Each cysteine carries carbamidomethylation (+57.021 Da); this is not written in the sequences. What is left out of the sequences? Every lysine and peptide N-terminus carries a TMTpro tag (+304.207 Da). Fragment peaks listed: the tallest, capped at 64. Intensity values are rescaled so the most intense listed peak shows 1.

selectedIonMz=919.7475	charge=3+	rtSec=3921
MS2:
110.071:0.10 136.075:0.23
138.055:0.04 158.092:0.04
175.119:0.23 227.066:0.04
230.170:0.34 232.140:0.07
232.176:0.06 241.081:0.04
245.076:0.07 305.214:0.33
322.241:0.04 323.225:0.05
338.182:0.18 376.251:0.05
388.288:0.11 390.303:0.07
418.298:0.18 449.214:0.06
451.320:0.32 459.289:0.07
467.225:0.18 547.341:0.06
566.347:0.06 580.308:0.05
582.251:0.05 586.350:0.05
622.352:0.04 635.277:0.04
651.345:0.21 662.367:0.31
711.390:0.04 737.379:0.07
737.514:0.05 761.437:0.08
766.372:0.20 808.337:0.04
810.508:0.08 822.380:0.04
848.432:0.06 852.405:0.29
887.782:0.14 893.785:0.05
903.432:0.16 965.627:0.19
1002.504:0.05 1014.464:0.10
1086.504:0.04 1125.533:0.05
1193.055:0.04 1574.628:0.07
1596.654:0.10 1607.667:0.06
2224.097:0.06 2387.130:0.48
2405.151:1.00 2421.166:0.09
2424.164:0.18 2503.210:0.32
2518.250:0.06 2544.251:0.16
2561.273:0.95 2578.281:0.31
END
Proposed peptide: KLDS[+79.9663]EEEFGS[+79.9663]ERDEYR
Confidence: very likely
Formula: C99[13C]14H177N25[15N]4O46P2 | Calculated mass: 2756.2229 Da | Mass error: -0.8 ppm | Intensity explained: 17% | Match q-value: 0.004 | Protein: Chromodomain helicase DNA binding protein 3 (Chd3, B1AR17) | Location: 122-137 | Taxon: Mus musculus | Residues whose order the peaks leave open: L2-D3, S4-R12
Marked peaks:
Y immonium	136.075
y1-NH3	158.092
y1	175.119
cleaved tag	305.214
y2	338.182
y3-H2O	449.214
y3	467.225
y4	582.251
y10-H3PO4^2+	635.277
b7-H3PO4^2+	711.390
b1	737.514
b3	965.627

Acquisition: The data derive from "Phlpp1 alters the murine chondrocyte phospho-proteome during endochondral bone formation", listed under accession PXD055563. Organism of origin: Mus musculus. The sample: material: chondrocytes; extract: phosphopeptide enriched (Fe-NTA); fraction: 12. Proteins were proteolysed with trypsin. Source instrument: Orbitrap Fusion Lumos.